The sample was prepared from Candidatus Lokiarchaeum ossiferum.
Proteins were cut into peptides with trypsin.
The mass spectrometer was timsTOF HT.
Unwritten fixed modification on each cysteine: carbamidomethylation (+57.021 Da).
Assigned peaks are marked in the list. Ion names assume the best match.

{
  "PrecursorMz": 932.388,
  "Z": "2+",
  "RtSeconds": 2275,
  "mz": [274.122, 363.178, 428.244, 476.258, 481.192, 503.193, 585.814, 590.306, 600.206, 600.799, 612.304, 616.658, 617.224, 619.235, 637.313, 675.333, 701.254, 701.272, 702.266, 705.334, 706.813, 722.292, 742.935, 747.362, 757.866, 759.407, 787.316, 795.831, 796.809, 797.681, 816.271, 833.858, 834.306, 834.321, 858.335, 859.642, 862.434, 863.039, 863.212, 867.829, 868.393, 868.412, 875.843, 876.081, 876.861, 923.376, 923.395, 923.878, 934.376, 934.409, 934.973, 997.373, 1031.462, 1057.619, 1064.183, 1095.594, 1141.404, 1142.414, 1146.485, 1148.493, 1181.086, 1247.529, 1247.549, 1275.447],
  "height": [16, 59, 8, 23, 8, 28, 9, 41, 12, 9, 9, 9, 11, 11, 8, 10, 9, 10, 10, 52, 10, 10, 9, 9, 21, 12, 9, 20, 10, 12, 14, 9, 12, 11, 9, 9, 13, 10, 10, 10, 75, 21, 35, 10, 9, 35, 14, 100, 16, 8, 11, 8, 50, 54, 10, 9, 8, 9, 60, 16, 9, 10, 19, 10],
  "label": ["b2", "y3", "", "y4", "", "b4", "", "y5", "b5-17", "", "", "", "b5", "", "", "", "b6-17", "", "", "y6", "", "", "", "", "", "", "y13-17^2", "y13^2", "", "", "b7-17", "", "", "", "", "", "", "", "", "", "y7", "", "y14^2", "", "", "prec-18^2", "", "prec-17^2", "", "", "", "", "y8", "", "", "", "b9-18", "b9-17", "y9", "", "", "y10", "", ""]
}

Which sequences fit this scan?
ICNDNTDYYDNLGMR 99%